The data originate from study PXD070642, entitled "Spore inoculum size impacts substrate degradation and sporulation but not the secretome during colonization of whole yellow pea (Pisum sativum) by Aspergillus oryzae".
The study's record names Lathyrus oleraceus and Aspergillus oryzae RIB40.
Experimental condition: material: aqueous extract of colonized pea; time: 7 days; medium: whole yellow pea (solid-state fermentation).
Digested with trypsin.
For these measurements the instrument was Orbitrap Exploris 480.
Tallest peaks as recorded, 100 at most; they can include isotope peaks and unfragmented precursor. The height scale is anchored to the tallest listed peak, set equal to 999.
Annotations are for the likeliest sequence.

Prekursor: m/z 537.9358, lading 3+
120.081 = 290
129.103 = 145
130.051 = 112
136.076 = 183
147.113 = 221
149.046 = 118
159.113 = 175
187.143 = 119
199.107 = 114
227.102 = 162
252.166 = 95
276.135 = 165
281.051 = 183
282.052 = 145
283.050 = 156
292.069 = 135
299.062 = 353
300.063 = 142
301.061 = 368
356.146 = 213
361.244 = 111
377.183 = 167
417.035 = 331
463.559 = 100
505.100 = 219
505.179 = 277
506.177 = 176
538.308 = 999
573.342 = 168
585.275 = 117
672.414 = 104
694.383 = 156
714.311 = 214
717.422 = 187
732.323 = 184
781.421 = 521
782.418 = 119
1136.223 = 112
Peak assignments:
y7 781.421
immonium F 120.081
y1 147.113
b6-18 714.311
internal-PEE 356.146
b6 732.323
b3 377.183
b2 276.135
y6 694.383
y1-18 129.103
y7 isotope 782.418
y3 361.244
Sequence: QFTPEEVSSM[Oxidation]VLTK
Confidence: confident, 99%
Mods: oxidation on M10; Formula: C70H114N16O25S; Monoisotopic mass: 1610.7862 Da; Precursor error: -0.4 ppm; Share of listed intensity explained: 32%; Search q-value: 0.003; Source protein: Endoplasmic reticulum chaperone BIP (AO090012000995, Q2UBH7); Location: 111-124; Species: Aspergillus oryzae; Order not fixed by the main ion series: Q1-F2, P4-E6, S9-V11, L12-T13